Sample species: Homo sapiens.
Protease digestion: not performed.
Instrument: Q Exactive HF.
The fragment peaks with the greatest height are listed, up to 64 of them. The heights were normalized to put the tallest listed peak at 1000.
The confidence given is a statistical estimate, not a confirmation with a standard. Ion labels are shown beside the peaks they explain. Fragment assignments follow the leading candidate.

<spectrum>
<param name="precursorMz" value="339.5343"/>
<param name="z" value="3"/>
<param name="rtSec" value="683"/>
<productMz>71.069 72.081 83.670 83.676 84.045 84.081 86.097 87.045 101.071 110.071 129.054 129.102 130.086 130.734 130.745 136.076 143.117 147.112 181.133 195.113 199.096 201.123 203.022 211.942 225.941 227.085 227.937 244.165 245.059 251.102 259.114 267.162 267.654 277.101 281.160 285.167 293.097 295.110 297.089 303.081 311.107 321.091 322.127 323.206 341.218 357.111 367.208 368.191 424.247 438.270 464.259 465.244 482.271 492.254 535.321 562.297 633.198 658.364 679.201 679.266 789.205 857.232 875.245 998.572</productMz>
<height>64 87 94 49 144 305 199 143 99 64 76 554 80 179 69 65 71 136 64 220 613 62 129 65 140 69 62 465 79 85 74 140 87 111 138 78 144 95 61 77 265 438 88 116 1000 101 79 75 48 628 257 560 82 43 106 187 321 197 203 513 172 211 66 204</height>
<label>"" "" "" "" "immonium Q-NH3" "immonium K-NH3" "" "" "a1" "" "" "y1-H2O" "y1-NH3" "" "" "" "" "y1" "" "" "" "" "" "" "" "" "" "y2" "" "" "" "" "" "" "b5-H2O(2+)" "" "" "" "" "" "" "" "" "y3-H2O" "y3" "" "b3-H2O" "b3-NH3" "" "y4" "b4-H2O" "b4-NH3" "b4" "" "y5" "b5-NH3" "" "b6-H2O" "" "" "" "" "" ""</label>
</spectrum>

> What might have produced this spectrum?
QQKPPPPPK [very strong]

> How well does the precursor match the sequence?
The expected m/z is 339.5344, making the error -0.4 ppm.

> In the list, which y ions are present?
y1, y2, y3, y4 and y5.

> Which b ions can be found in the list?
b4.